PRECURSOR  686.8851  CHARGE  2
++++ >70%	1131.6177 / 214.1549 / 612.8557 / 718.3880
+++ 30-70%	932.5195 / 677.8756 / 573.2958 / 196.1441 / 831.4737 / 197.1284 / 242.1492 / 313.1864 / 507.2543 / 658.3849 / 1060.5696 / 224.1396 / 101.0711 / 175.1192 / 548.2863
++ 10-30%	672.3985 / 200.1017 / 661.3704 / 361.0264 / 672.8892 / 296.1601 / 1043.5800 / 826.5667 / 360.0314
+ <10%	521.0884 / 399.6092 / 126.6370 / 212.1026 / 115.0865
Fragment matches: 101.07 a1; 175.12 y1; 200.10 internal-AQ; 214.15 a2; 224.14 b2-H2O; 242.15 b2; 296.16 b3-NH3; 313.19 b3; 548.29 y4; 661.37 y5; 677.88 precursor-H2O^2; 718.39 y6; 831.47 y7; 932.52 y8; 1060.57 y9; 1131.62 y10
Best candidate: QLAQTLGIEMLR, probability 99%
PTMs: none | Calculated mass: 1371.7544 Da | Intensity explained: 63% | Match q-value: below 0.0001 | Organism: Caulobacter vibrioides | Neutral mass: 1371.756 Da | Order taken from the database: Q1-L2, E9-L11

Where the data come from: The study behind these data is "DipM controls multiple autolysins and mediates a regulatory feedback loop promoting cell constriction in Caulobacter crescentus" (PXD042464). Taxon: Caulobacter vibrioides. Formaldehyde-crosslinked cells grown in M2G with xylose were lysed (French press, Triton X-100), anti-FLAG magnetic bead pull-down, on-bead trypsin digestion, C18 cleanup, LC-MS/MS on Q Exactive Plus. Conditions of this sample: strain: NA1000 derivative; material: cells; extract: anti-FLAG co-immunoprecipitation after formaldehyde crosslinking. Protease used: trypsin. MS2 spectra: HCD, acquired on Q Exactive Plus.